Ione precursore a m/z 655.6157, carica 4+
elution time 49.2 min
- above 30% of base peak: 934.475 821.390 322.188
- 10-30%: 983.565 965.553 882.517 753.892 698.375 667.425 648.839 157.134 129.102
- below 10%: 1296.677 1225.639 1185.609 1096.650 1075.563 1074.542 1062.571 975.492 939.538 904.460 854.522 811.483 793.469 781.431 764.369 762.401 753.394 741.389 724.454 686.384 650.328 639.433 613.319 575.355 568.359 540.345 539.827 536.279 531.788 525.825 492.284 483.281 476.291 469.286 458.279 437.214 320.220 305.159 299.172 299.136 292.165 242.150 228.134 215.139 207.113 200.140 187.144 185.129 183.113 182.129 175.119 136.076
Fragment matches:
136.076	imm. Y
157.134	a(2)
175.119	y(1)
185.129	b(2)
187.144	int. TL-CO
200.140	int. QV-CO
215.139	int. TL
228.134	int. QV
242.150	int. IQ
292.165	int. YK
299.172	int. QVA
305.159	y(2)-NH3
322.188	y(2)
437.214	y(3)
469.286	b(4)
476.291	int. AYKL
483.281	b(10)-H2O^2+
492.284	b(10)^2+
531.788	y(9)^2+
536.279	y(4)
539.827	b(11)-H2O^2+
568.359	b(5)
613.319	y(10)^2+
639.433	a(6)
648.839	y(11)^2+
650.328	y(5)
667.425	b(6)
698.375	y(12)^2+
724.454	b(7)
753.394	y(13)-H2O^2+
753.892	y(13)-NH3^2+
762.401	y(13)^2+
764.369	y(6)
793.469	b(8)-H2O
811.483	b(8)
821.390	y(7)
854.522	a(9)
882.517	b(9)
934.475	y(8)
965.553	b(10)-H2O
983.565	b(10)
1062.571	y(9)
1096.650	b(11)
1225.639	y(10)
1296.677	y(11)
Proposed peptide: AIQRVVGSATLQVAYKLGNNVDFR
Posterior probability: 99%
Close rivals: -
Modifications: none; Molecular formula: C116H191N35O34; Monoisotopic mass: 2618.4293 Da; Taxon: Homo sapiens; Neutral mass: 2618.434 Da

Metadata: The sample was obtained from Homo sapiens. Peptides were generated by digestion with trypsin. Precursors were fragmented using HCD.